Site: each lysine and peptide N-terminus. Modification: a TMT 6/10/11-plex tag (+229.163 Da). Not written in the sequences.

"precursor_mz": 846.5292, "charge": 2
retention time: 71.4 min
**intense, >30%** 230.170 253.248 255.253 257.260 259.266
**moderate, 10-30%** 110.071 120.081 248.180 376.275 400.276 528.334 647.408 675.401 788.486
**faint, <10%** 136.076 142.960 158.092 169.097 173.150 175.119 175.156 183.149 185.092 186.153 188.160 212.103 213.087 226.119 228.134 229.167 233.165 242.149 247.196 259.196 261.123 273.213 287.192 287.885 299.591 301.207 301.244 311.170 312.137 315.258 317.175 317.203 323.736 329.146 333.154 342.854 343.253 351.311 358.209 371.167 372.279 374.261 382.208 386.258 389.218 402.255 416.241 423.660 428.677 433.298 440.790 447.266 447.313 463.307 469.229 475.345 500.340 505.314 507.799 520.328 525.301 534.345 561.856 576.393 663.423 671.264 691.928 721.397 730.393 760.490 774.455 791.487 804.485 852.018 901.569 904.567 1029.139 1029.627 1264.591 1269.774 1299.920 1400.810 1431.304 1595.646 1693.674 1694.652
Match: GLQFIIQSTVK
How sure: almost certain, 99%
Modifications: only the fixed ones
Elemental formula: C73[13C]8H136N16[15N]2O20
Monoisotopic mass: 1691.0387 Da
Error: +3.0 ppm
Backbone bonds with an ion: 10 of 10
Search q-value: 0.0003
Taxon: Pisum sativum
Peaks accounted for:
376.275 y1
475.345 y2
576.393 y3
663.423 y4
791.487 y5
904.567 y6
287.192 b1
400.276 b2
528.334 b3
675.401 b4
788.486 b5
901.569 b6
1029.627 b7
774.455 y5-NH3
259.196 a1
372.279 a2
500.340 a3
647.408 a4
760.490 a5
389.218 internal LQF
120.081 imm(F)
230.170 whole tag

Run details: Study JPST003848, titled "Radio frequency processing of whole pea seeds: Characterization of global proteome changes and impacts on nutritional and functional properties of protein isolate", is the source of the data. Origin (species): Lathyrus oleraceus subsp. oleraceus. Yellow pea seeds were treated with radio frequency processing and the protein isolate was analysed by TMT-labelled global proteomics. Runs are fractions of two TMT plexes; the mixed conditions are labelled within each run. Sample conditions: material: seed protein isolate. The protease here was trypsin. Measurements were performed with Q Exactive as the instrument.